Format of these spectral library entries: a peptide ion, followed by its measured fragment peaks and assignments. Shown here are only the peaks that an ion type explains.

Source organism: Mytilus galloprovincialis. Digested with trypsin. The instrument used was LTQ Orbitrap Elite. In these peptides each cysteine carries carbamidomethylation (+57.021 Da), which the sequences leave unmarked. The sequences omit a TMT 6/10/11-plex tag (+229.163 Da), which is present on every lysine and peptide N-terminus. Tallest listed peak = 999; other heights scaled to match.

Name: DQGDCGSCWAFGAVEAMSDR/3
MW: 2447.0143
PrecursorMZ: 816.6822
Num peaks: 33
120.081 187 immonium F
133.043 232 immonium C(cam)
158.093 75 y1-NH3
159.092 999 immonium W
171.114 79 AV internal
175.120 346 y1
205.098 114 FG internal
219.114 52 AF internal
228.136 56 GAV internal
230.171 128 intact tag
276.136 144 AFG internal
345.199 123 b1
359.169 104 y3-H2O
360.154 68 y3-NH3
473.258 124 b2
508.220 88 y4
579.258 236 y5
645.307 581 b4
708.301 195 y6
777.341 72 a5
805.338 91 b5
807.368 144 y7
862.362 206 b6
878.405 122 y8
921.396 247 a7
931.385 207 b7-H2O
935.431 562 y9
949.395 175 b7
1081.424 309 a8
1082.511 239 y10
1091.407 69 b8-H2O
1109.421 366 b8
1153.523 241 y11
Conf.: near certain